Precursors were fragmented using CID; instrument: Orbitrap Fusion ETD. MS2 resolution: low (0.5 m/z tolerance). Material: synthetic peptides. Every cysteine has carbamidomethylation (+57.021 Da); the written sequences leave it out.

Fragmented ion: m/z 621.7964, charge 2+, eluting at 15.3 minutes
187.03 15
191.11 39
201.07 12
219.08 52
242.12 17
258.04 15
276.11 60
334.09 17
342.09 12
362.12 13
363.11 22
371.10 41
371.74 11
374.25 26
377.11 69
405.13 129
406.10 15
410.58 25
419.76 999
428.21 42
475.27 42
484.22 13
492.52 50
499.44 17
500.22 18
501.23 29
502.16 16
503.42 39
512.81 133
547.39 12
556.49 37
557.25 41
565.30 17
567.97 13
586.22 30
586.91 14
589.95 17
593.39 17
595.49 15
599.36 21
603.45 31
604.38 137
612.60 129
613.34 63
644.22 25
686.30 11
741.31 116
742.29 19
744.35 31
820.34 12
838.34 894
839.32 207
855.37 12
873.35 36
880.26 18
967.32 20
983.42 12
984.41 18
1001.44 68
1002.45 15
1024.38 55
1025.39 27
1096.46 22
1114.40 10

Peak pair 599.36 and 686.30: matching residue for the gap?
The separation is 86.94, consistent with serine (S) at residue mass 87.03.

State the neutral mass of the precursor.
It is 1241.578 Da, since (m/z − 1.00728) × 2 gives that value.

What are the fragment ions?
y8^2+ 419.76
y8 838.34
y8 isotope 839.32
y10^2+ 512.81
b4 405.13
parent-H2O^2+ 612.60
y7 741.31
a4 377.11
y10 1024.38
b2 219.08
y7^2+ 371.10
y5 557.25
a2 191.11
y11^2+ 586.22
y10 isotope 1025.39
y6 644.22
y3 363.11
b6 599.36
y7 isotope 742.29
y4 500.22
b4 isotope 406.10
b7 686.30

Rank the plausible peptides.
AFGEPPSGHSTR [99%]

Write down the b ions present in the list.
b2, b4, b6 and b7.

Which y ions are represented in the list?
y3, y4, y5, y6, y7, y8, y10 and y11.

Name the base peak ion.
m/z: 419.76 | Ion: y8^2+ | Description: the last 8 residues (PPSGHSTR), charge 2+